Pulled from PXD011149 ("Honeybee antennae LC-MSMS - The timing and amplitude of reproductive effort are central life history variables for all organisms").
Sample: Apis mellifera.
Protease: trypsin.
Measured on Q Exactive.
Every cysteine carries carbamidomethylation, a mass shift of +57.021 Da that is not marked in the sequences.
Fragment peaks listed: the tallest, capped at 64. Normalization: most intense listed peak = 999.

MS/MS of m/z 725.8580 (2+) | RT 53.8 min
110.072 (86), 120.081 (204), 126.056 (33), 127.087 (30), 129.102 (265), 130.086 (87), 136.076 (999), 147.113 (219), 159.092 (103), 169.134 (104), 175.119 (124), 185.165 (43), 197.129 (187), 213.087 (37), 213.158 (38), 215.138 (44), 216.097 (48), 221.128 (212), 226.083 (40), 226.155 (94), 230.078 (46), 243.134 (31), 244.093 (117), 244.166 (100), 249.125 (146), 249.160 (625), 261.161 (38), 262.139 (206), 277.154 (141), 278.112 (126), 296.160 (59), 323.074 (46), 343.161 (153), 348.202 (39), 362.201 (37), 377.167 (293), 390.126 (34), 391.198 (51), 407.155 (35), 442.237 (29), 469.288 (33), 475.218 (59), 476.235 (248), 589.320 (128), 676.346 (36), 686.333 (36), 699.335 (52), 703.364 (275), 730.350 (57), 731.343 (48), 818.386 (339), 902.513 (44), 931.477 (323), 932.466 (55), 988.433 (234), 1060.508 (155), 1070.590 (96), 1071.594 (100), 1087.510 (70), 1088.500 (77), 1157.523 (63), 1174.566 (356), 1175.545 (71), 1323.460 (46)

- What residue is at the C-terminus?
  Lysine (K)

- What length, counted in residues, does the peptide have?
  12 residues long.

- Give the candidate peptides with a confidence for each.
  LYNELDNLVDDK
How sure: 99%
Not ruled out: none found

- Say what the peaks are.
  {"147.11": "y(1)+", "262.14": "y(2)+", "377.17": "y(3)+", "476.24": "y(4)+", "589.32": "y(5)+", "703.36": "y(6)+", "818.39": "y(7)+", "931.48": "y(8)+", "1060.51": "y(9)+", "1174.57": "y(10)+", "277.15": "b(2)+", "391.20": "b(3)+", "129.10": "y(1)-H2O+", "130.09": "y(1)-NH3+", "686.33": "y(6)-NH3+", "1157.52": "y(10)-NH3+", "730.35": "b(6)-H2O+", "249.16": "a(2)+", "185.17": "internal LV-CO", "213.16": "internal LV", "215.14": "internal EL-CO", "216.10": "internal NE-CO", "226.08": "internal NE-H2O", "230.08": "internal DN", "243.13": "internal EL", "244.09": "internal NE", "278.11": "internal YN", "343.16": "internal LDN", "407.16": "internal YNE", "136.08": "immonium Y"}

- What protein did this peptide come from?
  Lambda crystallin-like protein (406119, A0A7M6UCJ0), residues 104 to 115.

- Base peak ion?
  The ion observed at m/z 136.076 is immonium Y. It represents the immonium ion of tyrosine.